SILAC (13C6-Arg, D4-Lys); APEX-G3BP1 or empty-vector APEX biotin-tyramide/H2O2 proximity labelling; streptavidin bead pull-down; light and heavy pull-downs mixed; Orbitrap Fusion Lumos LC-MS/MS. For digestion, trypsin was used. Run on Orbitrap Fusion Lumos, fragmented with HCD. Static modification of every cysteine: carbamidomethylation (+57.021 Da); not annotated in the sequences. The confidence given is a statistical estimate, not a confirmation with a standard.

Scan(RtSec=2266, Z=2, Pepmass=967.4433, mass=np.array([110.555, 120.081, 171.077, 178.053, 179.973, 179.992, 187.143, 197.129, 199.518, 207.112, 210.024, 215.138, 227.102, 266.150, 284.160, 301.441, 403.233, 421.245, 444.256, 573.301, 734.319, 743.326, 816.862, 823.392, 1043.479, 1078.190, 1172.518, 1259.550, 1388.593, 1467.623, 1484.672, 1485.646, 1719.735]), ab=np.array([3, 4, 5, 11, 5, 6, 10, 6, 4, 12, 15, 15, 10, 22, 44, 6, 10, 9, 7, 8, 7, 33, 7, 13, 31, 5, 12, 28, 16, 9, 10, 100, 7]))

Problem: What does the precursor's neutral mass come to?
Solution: The expression (m/z − 1.00728) × 2 evaluates to 1932.872 Da.

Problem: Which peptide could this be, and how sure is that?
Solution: ITSFPESEGYSYETSTK[Label:13C(6)15N(2)] [confident]

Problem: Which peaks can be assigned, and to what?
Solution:
m/z 1485.646: y13
m/z 284.160: b3-H2O
m/z 743.326: y13^2
m/z 1043.479: y9
m/z 1259.550: y11
m/z 1388.593: y12
m/z 215.138: b2
m/z 823.392: y7
m/z 1172.518: y10
m/z 227.102: internal PE
m/z 187.143: a2
m/z 1467.623: y13-H2O
m/z 573.301: y5
m/z 734.319: y13-H2O^2
m/z 1719.735: y15
m/z 816.862: y14^2
m/z 444.256: y4
m/z 197.129: b2-H2O
m/z 120.081: imm(F)

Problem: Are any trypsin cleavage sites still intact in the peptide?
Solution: No missed cleavages.

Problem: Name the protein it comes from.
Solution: Microtubule-associated protein 1B (MAP1B, P46821), residues 2014 to 2030.